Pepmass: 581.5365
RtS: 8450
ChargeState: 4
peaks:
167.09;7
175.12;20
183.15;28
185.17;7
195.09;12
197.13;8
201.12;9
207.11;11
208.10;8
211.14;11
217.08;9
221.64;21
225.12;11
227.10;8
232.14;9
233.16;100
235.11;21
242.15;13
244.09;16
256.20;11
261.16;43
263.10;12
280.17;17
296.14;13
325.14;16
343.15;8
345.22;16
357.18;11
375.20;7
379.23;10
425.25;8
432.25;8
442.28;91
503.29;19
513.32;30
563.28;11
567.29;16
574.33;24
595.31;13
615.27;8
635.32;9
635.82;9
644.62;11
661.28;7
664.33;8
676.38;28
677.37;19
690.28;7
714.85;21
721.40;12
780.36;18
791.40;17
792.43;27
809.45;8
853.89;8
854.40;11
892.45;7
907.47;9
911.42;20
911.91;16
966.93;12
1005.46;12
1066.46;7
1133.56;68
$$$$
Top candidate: LFLQDFMTGHPEDAFAAERK [0.99]
Calculated monoisotopic mass: 2322.1103 Da
Mass error: +2.8 ppm
Observed mass: 2322.117 Da
Interpreted peaks:
y3: 432.25
y4: 503.29
y5: 574.33
y6: 721.40
y7: 792.43
y8: 907.47
y10: 1133.56
y10(2+): 567.29
y11(2+): 635.82
y12(2+): 664.33
y13(2+): 714.85
y14(2+): 780.36
y15(2+): 853.89
y16(2+): 911.42
b2: 261.16
y17-17(2+): 966.93
a2: 233.16
int TGH: 296.14
int LQD: 357.18
y15(2+) isotope: 854.40

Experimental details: Species in the dataset: Caenorhabditis elegans and Homo sapiens. Digestion of the proteins employed trypsin. How were the spectra acquired? On Q Exactive HF, using HCD.